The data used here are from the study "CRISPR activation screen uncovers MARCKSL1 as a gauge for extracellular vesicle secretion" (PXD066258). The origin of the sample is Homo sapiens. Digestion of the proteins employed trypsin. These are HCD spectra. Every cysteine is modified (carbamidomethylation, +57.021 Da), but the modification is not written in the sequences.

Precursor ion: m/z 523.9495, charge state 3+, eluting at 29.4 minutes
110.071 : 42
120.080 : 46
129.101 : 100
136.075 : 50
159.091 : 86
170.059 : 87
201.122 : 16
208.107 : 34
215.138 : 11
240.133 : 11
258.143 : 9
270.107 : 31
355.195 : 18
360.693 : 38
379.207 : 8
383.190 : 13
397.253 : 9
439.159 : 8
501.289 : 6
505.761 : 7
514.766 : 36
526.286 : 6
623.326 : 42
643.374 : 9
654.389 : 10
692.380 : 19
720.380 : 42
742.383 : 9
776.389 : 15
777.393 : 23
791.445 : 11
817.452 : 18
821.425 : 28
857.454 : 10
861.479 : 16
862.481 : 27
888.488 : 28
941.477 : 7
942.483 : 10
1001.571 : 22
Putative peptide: WPGDILAYKEHLK 0.99
Modified residues: none; Formula: C75H112N18O19; Monoisotopic mass: 1568.8351 Da; Backbone bonds with an ion: 6 of 12; Species: Homo sapiens
Identified fragments:
110.071 : 42 H immonium
120.080 : 46 unknown
129.101 : 100 y1-H2O+
136.075 : 50 Y immonium
159.091 : 86 W immonium
170.059 : 87 unknown
201.122 : 16 unknown
208.107 : 34 unknown
215.138 : 11 unknown
240.133 : 11 unknown
258.143 : 9 unknown
270.107 : 31 internal PGD
355.195 : 18 unknown
360.693 : 38 unknown
379.207 : 8 unknown
383.190 : 13 internal PGDI
397.253 : 9 y3+
439.159 : 8 unknown
501.289 : 6 y8++
505.761 : 7 unknown
514.766 : 36 unknown
526.286 : 6 unknown
623.326 : 42 unknown
643.374 : 9 unknown
654.389 : 10 y5+
692.380 : 19 y12++
720.380 : 42 unknown
742.383 : 9 unknown
776.389 : 15 unknown
777.393 : 23 unknown
791.445 : 11 unknown
817.452 : 18 y6+
821.425 : 28 unknown
857.454 : 10 unknown
861.479 : 16 unknown
862.481 : 27 unknown
888.488 : 28 y7+
941.477 : 7 unknown
942.483 : 10 unknown
1001.571 : 22 y8+